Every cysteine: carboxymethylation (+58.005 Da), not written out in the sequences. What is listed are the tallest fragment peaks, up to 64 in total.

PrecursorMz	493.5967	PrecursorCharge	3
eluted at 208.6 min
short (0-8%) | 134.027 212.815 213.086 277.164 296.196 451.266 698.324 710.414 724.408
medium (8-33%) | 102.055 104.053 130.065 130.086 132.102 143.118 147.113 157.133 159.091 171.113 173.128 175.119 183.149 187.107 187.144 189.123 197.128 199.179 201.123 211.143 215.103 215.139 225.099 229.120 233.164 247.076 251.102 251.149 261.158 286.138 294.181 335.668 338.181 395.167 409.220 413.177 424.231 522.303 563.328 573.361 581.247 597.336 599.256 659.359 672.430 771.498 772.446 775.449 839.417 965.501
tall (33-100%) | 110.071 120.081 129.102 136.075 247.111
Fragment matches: 132.102 y1, 189.123 y2, 597.336 y6, 710.414 y7, 413.177 b4, 599.256 b5, 698.324 b6, 171.113 y2-H2O, 395.167 b4-H2O, 581.247 b5-H2O, 110.071 imm(H), 159.091 imm(W)
Top hit: SSHTWVALSHIAGL
Assignment confidence: 98%
Mods: none; Formula: C67H103N19O19; Precursor mass error: +0.3 ppm; Bonds covered: 7 of 13; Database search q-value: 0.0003; Observed mass: 1477.768 Da; Peptide ends: one end was not made by the enzyme

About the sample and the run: Species listed for the study: Callithrix jacchus and Mus musculus. Sample details: health: normal; time: adult; extract: postsynaptic density fraction. Protease used: trypsin. Instrument: Q Exactive HF-X, HCD.